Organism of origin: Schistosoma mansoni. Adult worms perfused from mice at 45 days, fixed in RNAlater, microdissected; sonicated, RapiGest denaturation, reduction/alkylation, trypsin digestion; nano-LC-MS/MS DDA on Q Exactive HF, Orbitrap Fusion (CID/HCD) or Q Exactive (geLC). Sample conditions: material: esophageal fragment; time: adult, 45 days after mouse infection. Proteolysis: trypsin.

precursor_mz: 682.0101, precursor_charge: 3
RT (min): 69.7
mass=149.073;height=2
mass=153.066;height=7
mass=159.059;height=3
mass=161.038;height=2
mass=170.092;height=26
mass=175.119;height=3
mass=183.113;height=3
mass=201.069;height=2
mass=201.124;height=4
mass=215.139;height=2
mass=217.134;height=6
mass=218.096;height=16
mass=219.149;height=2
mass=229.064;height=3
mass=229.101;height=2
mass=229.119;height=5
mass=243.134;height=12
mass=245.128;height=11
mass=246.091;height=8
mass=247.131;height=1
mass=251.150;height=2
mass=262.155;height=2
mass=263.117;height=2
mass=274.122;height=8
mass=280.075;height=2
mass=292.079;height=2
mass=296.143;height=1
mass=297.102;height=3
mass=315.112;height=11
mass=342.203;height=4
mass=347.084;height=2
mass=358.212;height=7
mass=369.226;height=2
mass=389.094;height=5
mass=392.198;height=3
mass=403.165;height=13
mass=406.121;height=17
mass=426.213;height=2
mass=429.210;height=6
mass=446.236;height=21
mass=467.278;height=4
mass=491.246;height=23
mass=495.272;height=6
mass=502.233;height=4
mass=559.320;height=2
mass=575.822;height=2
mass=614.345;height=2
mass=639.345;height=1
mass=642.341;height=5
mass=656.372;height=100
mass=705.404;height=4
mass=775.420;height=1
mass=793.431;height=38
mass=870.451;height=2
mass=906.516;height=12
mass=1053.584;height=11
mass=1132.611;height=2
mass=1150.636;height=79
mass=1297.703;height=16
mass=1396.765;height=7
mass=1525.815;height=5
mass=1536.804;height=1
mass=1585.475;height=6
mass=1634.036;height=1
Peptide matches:
1) NMC(+57.02)IEVFPFLHPIPSSR	99%
Modifications: carbamidomethylation on C3 | Chemical formula: C93H142N24O24S2 | Monoisotopic mass: 2043.0070 Da | Error: +0.7 ppm | Explained intensity: 78% | Bond coverage: 13 of 16 | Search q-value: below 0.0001 | Order not fixed by the main ion series: N1-M2, P14-S16
Fragment assignments: [(175.12, "y(1)"), (201.12, "internal EV-28"), (215.14, "internal IE-28"), (217.13, "internal FP-28"), (218.10, "a(2)"), (229.06, "b(2)-17"), (229.12, "internal EV"), (243.13, "internal IE"), (245.13, "internal FP"), (246.09, "b(2)"), (251.15, "internal LH"), (274.12, "internal C(+57.02)I"), (292.08, "internal MC(+57.02)"), (342.20, "internal IEV"), (358.21, "internal PFL"), (389.09, "b(3)-17"), (392.20, "internal FPF"), (403.17, "internal C(+57.02)IE"), (406.12, "b(3)"), (429.21, "y(4)-17"), (446.24, "y(4)"), (495.27, "internal PFLH"), (502.23, "internal C(+57.02)IEV"), (559.32, "y(5)"), (575.82, "y(10)(2+)"), (639.35, "y(6)-17"), (656.37, "y(6)"), (705.40, "internal PFLHPI"), (775.42, "y(7)-18"), (793.43, "y(7)"), (906.52, "y(8)"), (1053.58, "y(9)"), (1150.64, "y(10)"), (1297.70, "y(11)"), (1396.77, "y(12)"), (1525.82, "y(13)")]